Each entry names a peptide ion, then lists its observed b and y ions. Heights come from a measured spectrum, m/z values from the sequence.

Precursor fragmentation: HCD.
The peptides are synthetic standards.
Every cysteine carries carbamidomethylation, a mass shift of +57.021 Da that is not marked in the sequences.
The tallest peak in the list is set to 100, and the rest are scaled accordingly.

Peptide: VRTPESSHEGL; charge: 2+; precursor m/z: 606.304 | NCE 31
132.102 6 y1
189.123 3 y2
256.177 5 b2
318.166 5 y3
357.224 5 b3
447.725 61 b8++
455.225 9 y4
512.246 100 b9++
540.757 55 b10++
542.257 3 y5
583.320 15 b5
629.289 6 y6
670.352 6 b6
757.384 30 b7
894.443 23 b8
956.432 6 y9

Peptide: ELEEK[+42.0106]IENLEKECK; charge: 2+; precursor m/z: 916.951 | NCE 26
147.113 13 y1
243.134 17 b2
307.143 53 y2
372.177 15 b3
436.186 21 y3
501.219 4 b4
564.281 43 y4
635.314 8 b10++
666.845 26 y10++
671.325 36 b5
693.324 33 y5
731.366 49 y11++
784.409 16 b6
795.888 70 y12++
806.408 19 y6
852.430 27 y13++
913.451 9 b7
920.451 44 y7
1027.494 5 b8
1049.493 100 y8
1140.578 15 b9
1162.577 79 y9
1269.621 5 b10
1332.683 37 y10
1461.725 20 y11
1526.758 17 b12
1590.768 12 y12
1686.789 9 b13

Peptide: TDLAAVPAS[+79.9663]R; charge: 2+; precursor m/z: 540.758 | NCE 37
175.119 32 y1
217.082 100 b2
330.166 52 b3
401.203 19 b4
472.240 12 b5
510.207 22 y4
609.276 7 y5
680.313 10 y6
739.398 6 b8
751.350 9 y7

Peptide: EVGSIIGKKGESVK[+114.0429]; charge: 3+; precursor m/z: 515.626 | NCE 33
229.118 12 b2
261.156 45 y1
286.140 2 b3
360.224 6 y2
373.172 3 b4
445.259 38 y7++
447.256 4 y3
473.769 13 y8++
486.256 1 b5
530.311 19 y9++
576.299 6 y4
586.854 10 y10++
630.370 100 y11++
633.320 4 y5
642.862 23 b13++
658.880 64 y12++
708.414 7 y13++
761.415 6 y6
889.510 20 y7
912.551 5 b9
946.532 25 y8
1059.616 10 y9

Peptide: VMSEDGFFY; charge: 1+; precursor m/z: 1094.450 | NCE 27
182.081 6 y1
231.116 53 b2
318.148 29 b3
329.150 100 y2
447.191 23 b4
562.218 59 b5
619.239 52 b6
648.266 14 y5
766.308 98 b7
777.309 12 y6
864.341 20 y7
913.376 41 b8
995.382 5 y8

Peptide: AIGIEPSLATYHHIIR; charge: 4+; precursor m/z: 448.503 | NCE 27
175.119 8 y1
185.128 28 b2
242.150 7 b3
269.677 5 y4++
280.161 4 y6+++
288.203 6 y2
337.523 2 y8+++
338.206 17 y5++
355.234 6 b4
401.287 8 y3
419.738 13 y6++
436.579 32 y11+++
470.262 33 y7++
484.277 11 b5
505.780 84 y8++
538.346 26 y4
562.322 35 y9++
605.838 33 y10++
654.365 100 y11++
668.361 8 b7
675.405 20 y5
718.886 17 y12++
781.445 1 b8
838.468 8 y6
939.516 10 y7
1010.553 8 y8
1123.637 2 y9
1210.669 2 y10

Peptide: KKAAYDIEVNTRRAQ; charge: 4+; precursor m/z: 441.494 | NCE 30
129.102 8 b2++
257.197 1 b2
281.671 1 b5++
316.185 1 y5++
328.234 1 b3
339.184 6 b6++
362.872 2 y9+++
373.207 5 y6++
374.215 2 y3
395.727 1 b7++
399.271 3 b4
422.741 32 y7++
479.248 4 y12+++
487.262 100 y8++
543.804 54 y9++
545.625 2 y14+++
562.335 2 b5
601.318 47 y10++
677.362 9 b6
682.849 3 y11++
718.368 1 y12++

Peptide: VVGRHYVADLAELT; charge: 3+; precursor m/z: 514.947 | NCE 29
120.066 37 y1
199.144 3 b2
233.150 12 y2
356.698 8 b6++
406.232 9 b7++
412.267 1 b4
441.751 7 b8++
499.264 100 b9++
549.326 5 b5
555.806 66 b10++
591.325 68 b11++
655.846 58 b12++
712.389 7 b6
811.457 5 b7
882.494 2 b8
997.521 8 b9
1110.605 2 b10
1181.643 2 b11
1310.685 3 b12